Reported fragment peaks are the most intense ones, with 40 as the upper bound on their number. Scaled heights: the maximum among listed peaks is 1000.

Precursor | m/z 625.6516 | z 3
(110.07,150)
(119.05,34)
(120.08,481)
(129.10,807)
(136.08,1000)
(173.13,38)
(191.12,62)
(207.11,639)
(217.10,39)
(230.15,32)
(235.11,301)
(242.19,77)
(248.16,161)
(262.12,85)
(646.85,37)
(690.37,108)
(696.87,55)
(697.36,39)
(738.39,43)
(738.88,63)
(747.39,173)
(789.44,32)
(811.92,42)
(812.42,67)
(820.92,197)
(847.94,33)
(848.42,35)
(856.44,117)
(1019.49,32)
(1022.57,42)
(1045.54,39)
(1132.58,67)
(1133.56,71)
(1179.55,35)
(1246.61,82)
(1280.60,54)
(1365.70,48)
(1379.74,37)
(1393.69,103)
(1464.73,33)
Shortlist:
1. YAFNSGNVERFQTLKT (confidence 90%)
Modified residues: none; Chemical formula: C84H127N23O26; Error: +0.4 ppm; Matched intensity: 67%; Bond coverage: 7 of 15; Observed mass: 1873.933 Da; Order not shown by the fragments: G6-V8, E9-L14, K15-T16
Annotated peaks: 120.08 [immonium F], 136.08 [immonium Y], 207.11 [a2], 217.10 [b2-H2O], 230.15 [y2-H2O], 235.11 [b2], 242.19 [internal-LK], 248.16 [y2], 262.12 [internal-FN], 646.85 [y11++], 690.37 [y12++], 738.39 [y13-H2O++], 738.88 [y13-NH3++], 747.39 [y13++], 811.92 [y14-H2O++], 812.42 [y14-NH3++], 820.92 [y14++], 856.44 [y15++], 1022.57 [y8], 1379.74 [y12]

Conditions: Species listed for the study: Escherichia coli and Homo sapiens. Conditions of this sample: strain: A549; material: cells. Digestion enzyme: none used. Fragmentation: HCD; instrument: Orbitrap Exploris 480.